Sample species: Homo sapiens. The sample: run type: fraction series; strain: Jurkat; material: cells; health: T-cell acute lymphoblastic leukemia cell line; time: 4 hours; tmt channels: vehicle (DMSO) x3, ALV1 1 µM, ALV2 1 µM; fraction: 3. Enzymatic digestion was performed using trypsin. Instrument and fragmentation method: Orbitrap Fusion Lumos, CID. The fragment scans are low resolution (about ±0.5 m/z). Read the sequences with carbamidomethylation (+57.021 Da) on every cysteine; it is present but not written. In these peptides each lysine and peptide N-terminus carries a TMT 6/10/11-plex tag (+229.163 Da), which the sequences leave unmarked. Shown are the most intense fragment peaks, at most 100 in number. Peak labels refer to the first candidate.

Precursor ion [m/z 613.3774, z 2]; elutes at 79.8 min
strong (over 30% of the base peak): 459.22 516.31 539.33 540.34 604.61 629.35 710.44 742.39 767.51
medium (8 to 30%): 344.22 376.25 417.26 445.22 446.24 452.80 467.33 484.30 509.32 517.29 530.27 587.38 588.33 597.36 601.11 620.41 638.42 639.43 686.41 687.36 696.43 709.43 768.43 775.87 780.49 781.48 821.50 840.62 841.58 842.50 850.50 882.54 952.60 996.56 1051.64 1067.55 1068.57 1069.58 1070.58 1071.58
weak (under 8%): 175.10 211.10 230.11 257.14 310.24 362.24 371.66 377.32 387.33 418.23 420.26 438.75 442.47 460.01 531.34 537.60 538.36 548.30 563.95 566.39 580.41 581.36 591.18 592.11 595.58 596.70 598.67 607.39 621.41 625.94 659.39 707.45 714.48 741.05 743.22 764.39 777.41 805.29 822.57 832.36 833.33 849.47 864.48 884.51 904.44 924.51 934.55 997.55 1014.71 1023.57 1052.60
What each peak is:
- 175.10: y1 +R
- 387.33: y3 +LV
- 484.30: y4 +P
- 597.36: y5 +L
- 696.43: y6 +V
- 767.51: y7 +A
- 882.54: y8 +D
- 344.22: b1 +N
- 459.22: b2 +D
- 530.27: b3 +A
- 629.35: b4 +V
- 742.39: b5 +L
- 952.60: b7 +PL
- 1051.64: b8 +V
- 257.14: y2-NH3
- 467.33: y4-NH3
- 580.41: y5-NH3
- 864.48: y8-H2O
- 821.50: b6-H2O
- 934.55: b7-H2O
- 604.61: precursor-H2O++
- 531.34: b3 isotope
- 743.22: b5 isotope
- 768.43: y7 isotope
- 1052.60: b8 isotope
Possible sequences:
#1 NDAVLPLVR, 0.99
Mods: only the fixed ones | Formula: C52[13C]4H97N14[15N]O15 | Theoretical neutral mass: 1224.7393 Da | Mass error: +0.8 ppm | Bonds covered: 8 of 8 | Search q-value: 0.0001 | From protein: Ras GTPase-activating protein 2 (RASA2, Q15283) | Order not fixed by the main ion series: none